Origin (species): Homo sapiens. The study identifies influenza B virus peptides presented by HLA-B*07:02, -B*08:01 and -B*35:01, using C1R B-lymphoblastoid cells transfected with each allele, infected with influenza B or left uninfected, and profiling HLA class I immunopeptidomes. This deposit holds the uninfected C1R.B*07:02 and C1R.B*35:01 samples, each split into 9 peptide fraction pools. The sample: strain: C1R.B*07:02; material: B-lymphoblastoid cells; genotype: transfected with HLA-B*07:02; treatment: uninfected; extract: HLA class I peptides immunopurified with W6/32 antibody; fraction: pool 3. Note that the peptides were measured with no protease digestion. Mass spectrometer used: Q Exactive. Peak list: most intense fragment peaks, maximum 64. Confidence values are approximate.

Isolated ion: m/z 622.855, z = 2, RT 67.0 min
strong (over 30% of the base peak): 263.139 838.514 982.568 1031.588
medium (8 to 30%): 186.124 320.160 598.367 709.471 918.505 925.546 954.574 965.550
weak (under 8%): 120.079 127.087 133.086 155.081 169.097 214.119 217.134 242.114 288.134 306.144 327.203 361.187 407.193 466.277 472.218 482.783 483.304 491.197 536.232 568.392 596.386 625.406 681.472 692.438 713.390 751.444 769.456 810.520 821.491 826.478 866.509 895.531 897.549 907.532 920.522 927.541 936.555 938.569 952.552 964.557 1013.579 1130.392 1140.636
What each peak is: 120.079 -> Imm-F | 127.087 -> int(GP-CO) | 155.081 -> int(GP) | 186.124 -> a2 | 214.119 -> b2 | 242.114 -> int(SGP) | 263.139 -> y2 | 320.160 -> y3 | 327.203 -> b3 | 407.193 -> y4 | 466.277 -> b4-NH3 | 482.783 -> b9-H2O++ | 483.304 -> b4 | 536.232 -> y5 | 568.392 -> a5 | 596.386 -> b5 | 681.472 -> a6 | 709.471 -> b6 | 810.520 -> a7 | 821.491 -> b7-NH3 | 838.514 -> b7 | 897.549 -> a8 | 907.532 -> b8-H2O | 918.505 -> y8 | 925.546 -> b8 | 954.574 -> a9 | 964.557 -> b9-H2O | 965.550 -> b9-NH3 | 982.568 -> b9 | 1013.579 -> y9-H2O | 1031.588 -> y9
Top hit: NVLRILESGPF - 0.99
Intensity explained: 89%
Backbone bonds with an ion: 8 of 10
Protein match: Serotransferrin (TF, Q29443)
Protein positions: 44-54
Precursor neutral mass: 1243.695 Da